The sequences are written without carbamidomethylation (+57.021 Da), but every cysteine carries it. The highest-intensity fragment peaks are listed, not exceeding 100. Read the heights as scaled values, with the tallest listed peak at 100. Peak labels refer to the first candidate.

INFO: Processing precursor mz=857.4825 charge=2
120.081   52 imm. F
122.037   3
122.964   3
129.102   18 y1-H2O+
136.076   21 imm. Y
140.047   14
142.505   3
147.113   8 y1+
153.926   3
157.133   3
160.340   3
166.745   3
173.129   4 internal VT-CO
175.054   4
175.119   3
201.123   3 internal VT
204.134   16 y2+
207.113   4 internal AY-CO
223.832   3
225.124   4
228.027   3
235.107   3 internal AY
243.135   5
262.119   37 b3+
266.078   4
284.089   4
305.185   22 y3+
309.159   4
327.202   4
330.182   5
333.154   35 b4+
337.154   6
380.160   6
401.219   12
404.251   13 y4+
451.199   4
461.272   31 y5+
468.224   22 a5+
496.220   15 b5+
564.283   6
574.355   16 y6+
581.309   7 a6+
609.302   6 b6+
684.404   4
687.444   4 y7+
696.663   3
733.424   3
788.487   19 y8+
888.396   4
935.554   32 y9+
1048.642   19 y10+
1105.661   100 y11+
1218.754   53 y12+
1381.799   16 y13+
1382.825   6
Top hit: GGFAYLGLFTLLGVTGK - almost certain
Calculated mass: 1712.9501 Da
Precursor mass error: +0.2 ppm
Matched intensity: 81%
Cleavages seen: 14 of 16
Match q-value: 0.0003
Protein: Glutathione S-transferase 3, mitochondrial (NEMVEDRAFT_v1g240887, A7RV33)
Position in protein: 114-130
Species: Nematostella vectensis
Stretches of unproven order: G1-F3

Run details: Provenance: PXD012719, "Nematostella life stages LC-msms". Sample species: Nematostella vectensis. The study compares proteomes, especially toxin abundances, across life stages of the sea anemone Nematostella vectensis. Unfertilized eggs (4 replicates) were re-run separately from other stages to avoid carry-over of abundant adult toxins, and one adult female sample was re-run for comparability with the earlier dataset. Eggs dejellied with cysteine; lysis in 8 M urea/ammonium bicarbonate, DTT/iodoacetamide, trypsin digestion, C18 StageTip desalting; nanoUHPLC 180-min gradient on 50 cm PepMap C18, Q Exactive Plus, data-dependent top-15 HCD. Cleavage enzyme: trypsin. Where isotope peaks gave a fragment's charge, it was converted to its singly charged m/z.